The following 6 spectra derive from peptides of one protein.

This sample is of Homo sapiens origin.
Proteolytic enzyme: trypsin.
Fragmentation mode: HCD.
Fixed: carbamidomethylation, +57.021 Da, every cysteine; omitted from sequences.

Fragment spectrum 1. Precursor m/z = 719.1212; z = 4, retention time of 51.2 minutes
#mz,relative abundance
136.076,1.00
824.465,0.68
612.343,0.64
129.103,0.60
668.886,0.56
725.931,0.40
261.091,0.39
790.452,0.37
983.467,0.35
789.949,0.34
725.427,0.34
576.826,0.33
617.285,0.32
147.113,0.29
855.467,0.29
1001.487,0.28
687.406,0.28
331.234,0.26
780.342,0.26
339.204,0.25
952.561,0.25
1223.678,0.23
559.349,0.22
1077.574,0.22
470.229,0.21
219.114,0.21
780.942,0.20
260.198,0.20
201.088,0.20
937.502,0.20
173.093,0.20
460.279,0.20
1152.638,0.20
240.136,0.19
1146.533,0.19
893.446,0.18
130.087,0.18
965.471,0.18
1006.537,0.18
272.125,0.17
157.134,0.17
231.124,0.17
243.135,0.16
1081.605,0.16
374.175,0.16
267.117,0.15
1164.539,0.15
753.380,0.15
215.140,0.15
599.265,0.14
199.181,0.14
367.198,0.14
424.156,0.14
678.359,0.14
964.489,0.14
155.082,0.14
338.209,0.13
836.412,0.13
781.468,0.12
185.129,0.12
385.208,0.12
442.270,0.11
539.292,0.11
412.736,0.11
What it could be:
1. EAAIKEETEYMELLAAEKHQVEALK, near certain
Ion assignments: y1-H2O (129.103), y1-NH3 (130.087), immonium Y (136.076), y1 (147.113), int AI-CO (157.134), a2 (173.093), int AI (185.129), b2 (201.088), int EL-CO (215.140), int EL (243.135), y2 (260.198), int ME (261.091), b3 (272.125), y3 (331.234), b4-H2O (367.198), int MEL (374.175), b4 (385.208), y7++ (412.736), int EYM (424.156), y4-H2O (442.270), y4 (460.279), y5 (559.349), y10++ (576.826), y11++ (612.343), y12++ (668.886), y6 (687.406), y13++ (725.427), y13++ isotope (725.931), b7-H2O (753.380), y14-H2O++ (780.942), y14++ (789.949), y14++ isotope (790.452), y7 (824.465), y15++ (855.467), y8 (952.561), b9-H2O (983.467), b9 (1001.487), y9 (1081.605), b10-H2O (1146.533), y10 (1152.638), b10 (1164.539), y11 (1223.678)

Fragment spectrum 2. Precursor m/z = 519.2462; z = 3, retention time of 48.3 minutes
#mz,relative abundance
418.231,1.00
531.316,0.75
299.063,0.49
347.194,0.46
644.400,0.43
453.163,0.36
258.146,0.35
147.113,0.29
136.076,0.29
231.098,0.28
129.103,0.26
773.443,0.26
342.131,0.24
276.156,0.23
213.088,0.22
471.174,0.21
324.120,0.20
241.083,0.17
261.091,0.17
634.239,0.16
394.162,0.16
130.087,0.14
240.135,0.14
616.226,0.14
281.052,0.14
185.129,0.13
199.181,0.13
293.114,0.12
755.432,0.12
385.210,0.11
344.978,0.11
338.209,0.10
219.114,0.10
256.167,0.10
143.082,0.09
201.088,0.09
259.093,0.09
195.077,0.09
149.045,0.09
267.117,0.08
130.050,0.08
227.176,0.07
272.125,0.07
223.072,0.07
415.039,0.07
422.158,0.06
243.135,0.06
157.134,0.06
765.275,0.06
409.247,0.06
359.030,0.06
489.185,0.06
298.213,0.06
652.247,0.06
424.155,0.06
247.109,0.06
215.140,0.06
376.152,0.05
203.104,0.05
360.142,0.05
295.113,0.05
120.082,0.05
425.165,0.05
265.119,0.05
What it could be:
1. EETEYMELLAAEK, near certain
Ion assignments: y1-H2O (129.103), y1-NH3 (130.087), immonium Y (136.076), int AA (143.082), y1 (147.113), int LA-CO (157.134), int LA (185.129), int LL-CO (199.181), int AE (201.088), int EL-CO (215.140), int LL (227.176), a2 (231.098), b2-H2O (241.083), int EL (243.135), int LAA (256.167), y2-H2O (258.146), b2 (259.093), int ME (261.091), int EY-CO (265.119), int YM-CO (267.117), int AAE (272.125), y2 (276.156), int EY (293.114), int YM (295.113), int LLA (298.213), b3-H2O (342.131), y3 (347.194), b3 (360.142), int TEY-H2O (376.152), int LAAE (385.210), int TEY (394.162), y4 (418.231), int EYM (424.155), b4-H2O (471.174), b4 (489.185), y5 (531.316), b5-H2O (634.239), y6 (644.400), b5 (652.247), y7-H2O (755.432), b6-H2O (765.275), y7 (773.443)

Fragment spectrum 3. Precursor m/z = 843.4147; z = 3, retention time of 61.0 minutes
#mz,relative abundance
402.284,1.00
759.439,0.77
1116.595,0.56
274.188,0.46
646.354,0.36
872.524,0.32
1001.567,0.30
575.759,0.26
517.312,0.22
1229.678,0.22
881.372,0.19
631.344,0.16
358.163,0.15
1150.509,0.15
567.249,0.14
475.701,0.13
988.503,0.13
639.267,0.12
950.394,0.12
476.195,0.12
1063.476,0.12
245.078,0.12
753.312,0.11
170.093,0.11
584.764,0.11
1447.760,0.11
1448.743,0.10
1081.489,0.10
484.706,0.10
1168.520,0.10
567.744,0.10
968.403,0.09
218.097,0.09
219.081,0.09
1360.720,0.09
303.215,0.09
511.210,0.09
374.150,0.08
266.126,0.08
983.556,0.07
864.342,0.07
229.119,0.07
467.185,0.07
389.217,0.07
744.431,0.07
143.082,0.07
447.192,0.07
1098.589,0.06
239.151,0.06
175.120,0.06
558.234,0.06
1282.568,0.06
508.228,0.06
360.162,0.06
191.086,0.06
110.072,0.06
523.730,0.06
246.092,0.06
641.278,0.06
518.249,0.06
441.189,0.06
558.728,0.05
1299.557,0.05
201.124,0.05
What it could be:
1. NMQHQNQSLSMLDEILEDVRK, near certain
Ion assignments: immonium H (110.072), int SM-CO (191.086), int SL (201.124), a2 (218.097), int SM (219.081), int LD (229.119), int DE (245.078), b2 (246.092), int QH (266.126), y2 (303.215), int LDE (358.163), int MLD (360.162), b3 (374.150), y3 (402.284), b7++ (441.189), int SMLD (447.192), b8-H2O++ (475.701), b8-NH3++ (476.195), b8++ (484.706), int QHQN (508.228), b4 (511.210), y4 (517.312), b10-H2O++ (575.759), b10++ (584.764), b5 (639.267), b11-H2O++ (641.278), y5 (646.354), b6 (753.312), y6 (759.439), b7-NH3 (864.342), y7 (872.524), b7 (881.372), b8-H2O (950.394), b8 (968.403), y8-H2O (983.556), y8 (1001.567), b9-H2O (1063.476), b9 (1081.489), y9-H2O (1098.589), y9 (1116.595), b10-H2O (1150.509), b10 (1168.520), y10 (1229.678), b11 (1299.557), y11 (1360.720), y12 (1447.760)

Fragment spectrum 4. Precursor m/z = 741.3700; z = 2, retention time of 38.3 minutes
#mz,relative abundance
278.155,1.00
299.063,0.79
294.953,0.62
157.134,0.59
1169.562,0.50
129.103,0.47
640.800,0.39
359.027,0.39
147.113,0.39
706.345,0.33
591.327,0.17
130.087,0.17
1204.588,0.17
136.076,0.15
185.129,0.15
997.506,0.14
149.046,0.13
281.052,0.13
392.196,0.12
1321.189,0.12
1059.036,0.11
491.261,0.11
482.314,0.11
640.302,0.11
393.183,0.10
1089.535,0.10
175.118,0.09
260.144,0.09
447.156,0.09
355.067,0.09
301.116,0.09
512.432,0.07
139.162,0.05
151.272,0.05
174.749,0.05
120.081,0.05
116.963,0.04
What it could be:
1. ALQGDYKDVVN[Deamidated]MK, near certain
Ion assignments: y1-H2O (129.103), y1-NH3 (130.087), immonium Y (136.076), y1 (147.113), a2 (157.134), b2 (185.129), y2-H2O (260.144), y2 (278.155), int QGD (301.116), y3 (393.183), y5 (591.327), y11-H2O++ (640.302), y11-NH3++ (640.800), y6 (706.345), y8 (997.506), y10 (1169.562), b11 (1204.588)

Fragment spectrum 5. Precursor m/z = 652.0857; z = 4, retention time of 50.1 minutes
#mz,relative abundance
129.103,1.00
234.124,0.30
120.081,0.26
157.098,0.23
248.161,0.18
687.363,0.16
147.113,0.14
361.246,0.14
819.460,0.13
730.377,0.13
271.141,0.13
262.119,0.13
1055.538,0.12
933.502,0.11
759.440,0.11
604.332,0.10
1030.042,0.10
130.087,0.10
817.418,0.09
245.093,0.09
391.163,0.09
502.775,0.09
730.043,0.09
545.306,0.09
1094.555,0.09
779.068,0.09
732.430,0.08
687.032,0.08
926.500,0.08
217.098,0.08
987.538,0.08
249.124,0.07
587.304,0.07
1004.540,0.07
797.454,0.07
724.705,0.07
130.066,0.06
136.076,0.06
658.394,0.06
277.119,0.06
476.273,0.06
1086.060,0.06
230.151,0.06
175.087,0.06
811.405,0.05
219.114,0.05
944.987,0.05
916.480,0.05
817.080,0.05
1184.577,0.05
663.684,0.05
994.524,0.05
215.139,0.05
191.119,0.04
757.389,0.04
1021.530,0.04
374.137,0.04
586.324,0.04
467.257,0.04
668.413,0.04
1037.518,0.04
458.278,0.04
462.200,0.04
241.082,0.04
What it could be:
1. GVNFEAVLRVEEEEANSKQN[Deamidated]ITK, near certain
Ion assignments: immonium F (120.081), a2 (129.103), y1-NH3 (130.087), y1 (147.113), b2 (157.098), int IT (215.139), y2-H2O (230.151), int NF-CO (234.124), y2 (248.161), int FE-CO (249.124), int NF (262.119), b3 (271.141), int FE (277.119), y3 (361.246), int NFE (391.163), int NFEA (462.200), y8++ (467.257), y4 (476.273), y9++ (502.775), y5-H2O (586.324), y5-NH3 (587.304), y5 (604.332), y18+++ (687.032), y18+++ isotope (687.363), y19+++ (730.043), y19+++ isotope (730.377), y6 (732.430), y20+++ (779.068), y21+++ (817.080), y21+++ isotope (817.418), y7 (819.460), y8-NH3 (916.480), y8 (933.502), y16++ (944.987), y17++ (994.524), y9 (1004.540), y18-NH3++ (1021.530), y18++ (1030.042), y19++ (1094.555)

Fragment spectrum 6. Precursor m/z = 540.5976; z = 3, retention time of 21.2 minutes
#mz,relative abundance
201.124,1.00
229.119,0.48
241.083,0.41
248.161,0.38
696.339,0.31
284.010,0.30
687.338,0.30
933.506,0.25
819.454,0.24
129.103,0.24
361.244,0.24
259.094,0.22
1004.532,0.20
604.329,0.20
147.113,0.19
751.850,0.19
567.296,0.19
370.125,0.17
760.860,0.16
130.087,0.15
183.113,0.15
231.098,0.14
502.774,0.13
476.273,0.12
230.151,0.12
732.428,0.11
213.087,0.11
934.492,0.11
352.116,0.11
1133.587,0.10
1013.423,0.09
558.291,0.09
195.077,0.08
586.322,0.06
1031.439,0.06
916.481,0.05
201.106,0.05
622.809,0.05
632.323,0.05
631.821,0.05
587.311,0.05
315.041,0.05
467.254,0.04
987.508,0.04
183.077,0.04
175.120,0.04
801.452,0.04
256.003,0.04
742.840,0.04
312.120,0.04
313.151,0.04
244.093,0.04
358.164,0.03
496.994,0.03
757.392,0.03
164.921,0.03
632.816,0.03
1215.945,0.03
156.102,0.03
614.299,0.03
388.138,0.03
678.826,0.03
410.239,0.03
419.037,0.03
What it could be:
1. VEEEEANSKQN[Deamidated]ITK, near certain
Ion assignments: y1-H2O (129.103), y1-NH3 (130.087), y1 (147.113), a2 (201.124), b2 (229.119), y2-H2O (230.151), int EE-CO (231.098), int EE-H2O (241.083), int QN[Deamidated] (244.093), y2 (248.161), int EE (259.094), b3 (358.164), y3 (361.244), int EEE-H2O (370.125), int EEE (388.138), y7++ (410.239), y8++ (467.254), y4 (476.273), y9++ (502.774), y10-H2O++ (558.291), y10++ (567.296), y5-H2O (586.322), y5-NH3 (587.311), y5 (604.329), y11-H2O++ (622.809), y11++ (631.821), y11++ isotope (632.323), y12-H2O++ (687.338), y12++ (696.339), y6 (732.428), y13-H2O++ (751.850), y13++ (760.860), y7-H2O (801.452), y7 (819.454), y8-NH3 (916.481), y8 (933.506), y9-NH3 (987.508), y9 (1004.532), y10 (1133.587)

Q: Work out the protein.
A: Transmembrane and coiled-coil domain-containing protein 3 (TMCO3, Q6UWJ1).

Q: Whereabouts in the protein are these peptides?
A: ALQGDYKDVVNMK (120-132), EAAIKEETEYMELLAAEKHQVEALK (144-168), EETEYMELLAAEK (149-161), NMQHQNQSLSMLDEILEDVRK (169-189), GVNFEAVLRVEEEEANSKQNITK (211-233), VEEEEANSKQNITK (220-233).

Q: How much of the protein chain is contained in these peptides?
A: Of 677 residues, they cover 82 (12%).